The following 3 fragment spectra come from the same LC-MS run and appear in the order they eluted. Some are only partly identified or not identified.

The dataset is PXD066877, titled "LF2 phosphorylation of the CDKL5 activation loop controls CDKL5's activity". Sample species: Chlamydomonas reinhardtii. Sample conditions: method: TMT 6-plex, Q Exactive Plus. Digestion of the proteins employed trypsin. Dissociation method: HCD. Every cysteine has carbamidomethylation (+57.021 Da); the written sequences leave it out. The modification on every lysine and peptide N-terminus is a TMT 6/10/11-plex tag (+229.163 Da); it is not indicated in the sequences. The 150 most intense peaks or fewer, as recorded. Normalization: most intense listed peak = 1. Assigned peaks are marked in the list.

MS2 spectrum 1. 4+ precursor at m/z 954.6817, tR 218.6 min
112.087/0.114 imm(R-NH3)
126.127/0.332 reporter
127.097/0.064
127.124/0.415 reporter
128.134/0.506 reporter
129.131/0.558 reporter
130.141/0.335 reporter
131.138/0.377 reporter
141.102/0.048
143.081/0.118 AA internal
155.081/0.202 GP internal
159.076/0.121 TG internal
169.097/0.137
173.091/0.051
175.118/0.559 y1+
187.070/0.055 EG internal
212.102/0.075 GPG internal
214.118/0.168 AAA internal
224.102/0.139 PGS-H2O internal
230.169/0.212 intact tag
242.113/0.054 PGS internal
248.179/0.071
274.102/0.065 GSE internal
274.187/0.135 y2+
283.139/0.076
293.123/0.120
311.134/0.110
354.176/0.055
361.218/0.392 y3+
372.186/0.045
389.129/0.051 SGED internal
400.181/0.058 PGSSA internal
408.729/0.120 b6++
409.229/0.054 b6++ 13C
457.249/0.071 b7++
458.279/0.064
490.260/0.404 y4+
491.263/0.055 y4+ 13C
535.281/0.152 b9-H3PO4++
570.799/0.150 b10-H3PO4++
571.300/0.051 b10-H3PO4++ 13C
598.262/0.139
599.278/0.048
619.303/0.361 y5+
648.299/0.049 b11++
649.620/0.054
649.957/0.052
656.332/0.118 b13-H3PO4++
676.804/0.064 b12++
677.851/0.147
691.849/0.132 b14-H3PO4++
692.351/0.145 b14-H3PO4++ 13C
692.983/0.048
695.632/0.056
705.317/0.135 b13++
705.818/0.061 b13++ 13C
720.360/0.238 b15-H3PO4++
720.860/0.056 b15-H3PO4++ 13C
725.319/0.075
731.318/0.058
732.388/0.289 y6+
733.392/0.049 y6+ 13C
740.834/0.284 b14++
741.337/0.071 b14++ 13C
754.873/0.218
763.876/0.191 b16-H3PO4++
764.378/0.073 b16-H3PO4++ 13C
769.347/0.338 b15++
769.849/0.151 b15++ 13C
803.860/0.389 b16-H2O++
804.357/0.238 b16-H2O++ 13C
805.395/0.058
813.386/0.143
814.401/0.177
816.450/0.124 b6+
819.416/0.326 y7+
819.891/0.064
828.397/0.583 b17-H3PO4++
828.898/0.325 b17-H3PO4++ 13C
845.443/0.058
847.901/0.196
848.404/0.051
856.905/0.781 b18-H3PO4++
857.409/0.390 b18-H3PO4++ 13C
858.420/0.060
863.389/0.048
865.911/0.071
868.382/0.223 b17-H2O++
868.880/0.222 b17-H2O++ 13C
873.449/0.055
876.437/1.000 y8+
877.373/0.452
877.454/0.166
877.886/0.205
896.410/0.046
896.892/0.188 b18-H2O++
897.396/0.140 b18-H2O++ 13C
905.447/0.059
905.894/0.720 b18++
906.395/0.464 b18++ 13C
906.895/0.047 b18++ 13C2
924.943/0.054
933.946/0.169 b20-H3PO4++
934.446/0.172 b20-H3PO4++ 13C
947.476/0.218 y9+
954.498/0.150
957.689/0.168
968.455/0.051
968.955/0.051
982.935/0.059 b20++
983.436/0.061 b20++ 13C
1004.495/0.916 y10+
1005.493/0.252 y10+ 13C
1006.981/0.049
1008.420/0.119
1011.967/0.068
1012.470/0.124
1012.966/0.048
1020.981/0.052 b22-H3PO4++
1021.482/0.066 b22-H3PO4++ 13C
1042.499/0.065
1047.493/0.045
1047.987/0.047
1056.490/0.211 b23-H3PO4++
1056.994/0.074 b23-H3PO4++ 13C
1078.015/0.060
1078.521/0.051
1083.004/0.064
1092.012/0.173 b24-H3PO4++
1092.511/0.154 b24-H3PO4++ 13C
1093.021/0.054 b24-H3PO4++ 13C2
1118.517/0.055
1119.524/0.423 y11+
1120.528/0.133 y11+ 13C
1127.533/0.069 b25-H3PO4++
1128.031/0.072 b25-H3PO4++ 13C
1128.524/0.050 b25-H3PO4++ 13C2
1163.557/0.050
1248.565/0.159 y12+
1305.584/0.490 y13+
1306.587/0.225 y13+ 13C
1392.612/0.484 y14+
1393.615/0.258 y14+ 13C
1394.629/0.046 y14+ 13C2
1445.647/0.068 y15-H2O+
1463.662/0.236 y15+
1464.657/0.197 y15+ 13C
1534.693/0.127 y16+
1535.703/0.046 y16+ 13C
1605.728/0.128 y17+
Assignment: GTGSQRPSS[Phospho]AGGGAGSEGPGSSAAAASGEDGAGSLEESVR at M+1, 50%; GTGSQRPS[Phospho]SAGGGAGSEGPGSSAAAASGEDGAGSLEESVR at M+1, 45%
Localization is not certain.

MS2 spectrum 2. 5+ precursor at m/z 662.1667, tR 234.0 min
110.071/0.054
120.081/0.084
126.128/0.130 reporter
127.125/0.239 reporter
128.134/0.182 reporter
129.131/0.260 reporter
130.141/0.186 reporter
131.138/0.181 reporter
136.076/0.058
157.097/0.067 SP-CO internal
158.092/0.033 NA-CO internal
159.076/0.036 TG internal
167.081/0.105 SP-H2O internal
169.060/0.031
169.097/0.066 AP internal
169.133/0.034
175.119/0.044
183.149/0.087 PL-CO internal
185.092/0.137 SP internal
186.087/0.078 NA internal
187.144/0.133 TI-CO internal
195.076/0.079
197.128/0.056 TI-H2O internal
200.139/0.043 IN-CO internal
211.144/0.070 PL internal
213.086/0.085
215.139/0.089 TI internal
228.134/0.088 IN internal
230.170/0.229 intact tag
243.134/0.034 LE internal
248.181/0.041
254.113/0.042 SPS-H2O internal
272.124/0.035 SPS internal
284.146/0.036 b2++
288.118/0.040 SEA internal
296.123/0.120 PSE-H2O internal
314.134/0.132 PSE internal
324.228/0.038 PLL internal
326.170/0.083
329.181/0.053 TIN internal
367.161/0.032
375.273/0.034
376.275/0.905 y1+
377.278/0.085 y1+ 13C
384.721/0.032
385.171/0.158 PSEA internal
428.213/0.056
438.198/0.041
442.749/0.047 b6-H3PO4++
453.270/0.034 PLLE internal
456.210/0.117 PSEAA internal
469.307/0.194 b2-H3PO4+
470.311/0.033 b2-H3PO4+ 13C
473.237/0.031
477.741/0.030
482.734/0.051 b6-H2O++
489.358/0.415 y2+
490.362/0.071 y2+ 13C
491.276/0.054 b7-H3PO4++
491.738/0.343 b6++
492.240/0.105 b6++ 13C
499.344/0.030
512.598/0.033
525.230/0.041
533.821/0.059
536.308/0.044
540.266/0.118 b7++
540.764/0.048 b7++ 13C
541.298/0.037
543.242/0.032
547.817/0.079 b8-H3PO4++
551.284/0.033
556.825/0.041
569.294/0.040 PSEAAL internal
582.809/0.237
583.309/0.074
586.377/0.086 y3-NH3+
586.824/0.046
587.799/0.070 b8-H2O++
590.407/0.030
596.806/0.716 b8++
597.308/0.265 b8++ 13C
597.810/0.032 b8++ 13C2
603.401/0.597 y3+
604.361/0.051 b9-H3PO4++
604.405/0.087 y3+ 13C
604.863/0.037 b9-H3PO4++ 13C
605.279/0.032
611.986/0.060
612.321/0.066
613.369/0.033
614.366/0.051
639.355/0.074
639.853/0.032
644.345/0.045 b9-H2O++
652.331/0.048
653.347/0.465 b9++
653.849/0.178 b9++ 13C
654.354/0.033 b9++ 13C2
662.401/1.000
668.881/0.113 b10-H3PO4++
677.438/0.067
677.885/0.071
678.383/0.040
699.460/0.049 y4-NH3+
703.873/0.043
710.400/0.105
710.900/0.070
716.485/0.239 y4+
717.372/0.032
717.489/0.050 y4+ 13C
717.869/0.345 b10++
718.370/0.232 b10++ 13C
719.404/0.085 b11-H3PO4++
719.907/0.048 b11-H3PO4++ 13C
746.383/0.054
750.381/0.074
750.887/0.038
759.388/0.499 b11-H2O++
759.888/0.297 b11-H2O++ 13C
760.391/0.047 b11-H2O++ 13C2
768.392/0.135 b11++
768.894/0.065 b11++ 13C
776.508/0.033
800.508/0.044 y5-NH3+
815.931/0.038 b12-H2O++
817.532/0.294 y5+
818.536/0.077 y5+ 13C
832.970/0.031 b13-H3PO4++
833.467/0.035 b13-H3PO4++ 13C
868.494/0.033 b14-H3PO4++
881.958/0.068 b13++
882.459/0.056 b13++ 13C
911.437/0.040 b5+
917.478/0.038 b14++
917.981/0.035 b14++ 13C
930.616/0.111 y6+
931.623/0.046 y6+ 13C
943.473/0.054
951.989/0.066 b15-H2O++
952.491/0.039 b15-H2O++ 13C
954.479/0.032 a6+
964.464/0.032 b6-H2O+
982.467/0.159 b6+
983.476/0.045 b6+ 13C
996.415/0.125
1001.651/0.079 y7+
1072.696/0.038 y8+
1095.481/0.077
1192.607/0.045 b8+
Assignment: RT[Phospho]WTGAPLLETINASPSEAALTLNIK at M+1, 55%; RTWT[Phospho]GAPLLETINASPSEAALTLNIK at M+1, 40%
Localization is not certain.

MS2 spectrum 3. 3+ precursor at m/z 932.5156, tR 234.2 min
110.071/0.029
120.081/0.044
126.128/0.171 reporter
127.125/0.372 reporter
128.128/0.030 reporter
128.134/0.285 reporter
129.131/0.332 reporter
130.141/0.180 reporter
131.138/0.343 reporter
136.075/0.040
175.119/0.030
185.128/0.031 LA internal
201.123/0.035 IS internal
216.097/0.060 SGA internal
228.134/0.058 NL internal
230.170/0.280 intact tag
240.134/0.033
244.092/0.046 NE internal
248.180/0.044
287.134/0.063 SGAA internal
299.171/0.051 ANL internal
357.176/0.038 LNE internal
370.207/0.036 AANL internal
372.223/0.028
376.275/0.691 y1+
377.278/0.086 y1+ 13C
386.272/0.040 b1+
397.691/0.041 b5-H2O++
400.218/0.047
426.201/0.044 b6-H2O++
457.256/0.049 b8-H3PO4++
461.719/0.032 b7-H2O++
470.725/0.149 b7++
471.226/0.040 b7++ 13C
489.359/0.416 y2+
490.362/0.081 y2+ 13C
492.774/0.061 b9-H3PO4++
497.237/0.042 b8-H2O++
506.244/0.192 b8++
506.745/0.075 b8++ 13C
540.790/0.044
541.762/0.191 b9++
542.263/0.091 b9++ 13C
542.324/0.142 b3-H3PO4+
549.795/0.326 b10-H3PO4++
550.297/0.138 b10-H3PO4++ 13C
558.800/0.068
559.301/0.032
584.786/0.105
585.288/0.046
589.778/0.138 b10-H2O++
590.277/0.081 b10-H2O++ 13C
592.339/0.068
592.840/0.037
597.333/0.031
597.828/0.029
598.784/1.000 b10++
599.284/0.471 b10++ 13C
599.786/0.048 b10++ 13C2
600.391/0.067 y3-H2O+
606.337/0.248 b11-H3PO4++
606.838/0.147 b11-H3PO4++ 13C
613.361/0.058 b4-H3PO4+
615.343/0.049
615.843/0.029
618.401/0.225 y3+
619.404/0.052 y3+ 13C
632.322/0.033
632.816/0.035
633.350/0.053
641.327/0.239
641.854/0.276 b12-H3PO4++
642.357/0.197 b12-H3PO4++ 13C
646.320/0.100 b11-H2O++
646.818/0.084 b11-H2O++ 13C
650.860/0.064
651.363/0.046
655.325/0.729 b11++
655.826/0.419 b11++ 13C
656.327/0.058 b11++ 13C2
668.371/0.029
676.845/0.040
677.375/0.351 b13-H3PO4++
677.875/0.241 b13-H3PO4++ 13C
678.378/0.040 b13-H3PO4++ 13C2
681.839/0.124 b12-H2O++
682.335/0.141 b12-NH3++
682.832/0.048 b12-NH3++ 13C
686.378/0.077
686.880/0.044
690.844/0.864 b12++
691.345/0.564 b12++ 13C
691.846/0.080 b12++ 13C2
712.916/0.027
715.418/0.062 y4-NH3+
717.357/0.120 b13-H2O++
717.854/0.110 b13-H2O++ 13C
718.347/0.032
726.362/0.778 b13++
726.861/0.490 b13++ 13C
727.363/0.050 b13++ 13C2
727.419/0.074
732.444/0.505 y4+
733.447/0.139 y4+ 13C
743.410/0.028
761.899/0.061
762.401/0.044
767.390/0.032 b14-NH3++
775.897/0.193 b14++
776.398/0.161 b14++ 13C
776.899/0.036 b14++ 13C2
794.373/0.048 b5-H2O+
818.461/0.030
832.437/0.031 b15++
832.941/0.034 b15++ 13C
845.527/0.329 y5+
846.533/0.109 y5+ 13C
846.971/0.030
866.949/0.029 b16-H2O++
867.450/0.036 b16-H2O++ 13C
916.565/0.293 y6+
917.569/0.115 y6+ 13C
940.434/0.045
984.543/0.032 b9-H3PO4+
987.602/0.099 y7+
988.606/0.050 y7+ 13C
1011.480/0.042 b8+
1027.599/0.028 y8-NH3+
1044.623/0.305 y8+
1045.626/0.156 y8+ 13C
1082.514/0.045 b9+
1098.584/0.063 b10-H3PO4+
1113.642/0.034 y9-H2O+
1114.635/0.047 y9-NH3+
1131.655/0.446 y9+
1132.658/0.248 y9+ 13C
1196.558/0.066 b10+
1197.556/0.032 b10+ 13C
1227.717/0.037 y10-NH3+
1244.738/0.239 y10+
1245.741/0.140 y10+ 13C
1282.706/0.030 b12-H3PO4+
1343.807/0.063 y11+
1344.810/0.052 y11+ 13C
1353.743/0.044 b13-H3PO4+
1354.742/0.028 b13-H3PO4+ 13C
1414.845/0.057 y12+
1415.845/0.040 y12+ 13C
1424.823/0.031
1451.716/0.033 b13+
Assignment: RSS[Phospho]ATGAAANLAAVISGAALNEIK at M+1, 45%; RS[Phospho]SATGAAANLAAVISGAALNEIK at M+1, 45%; RSSAT[Phospho]GAAANLAAVISGAALNEIK at M+1, 10%
Localization is not certain.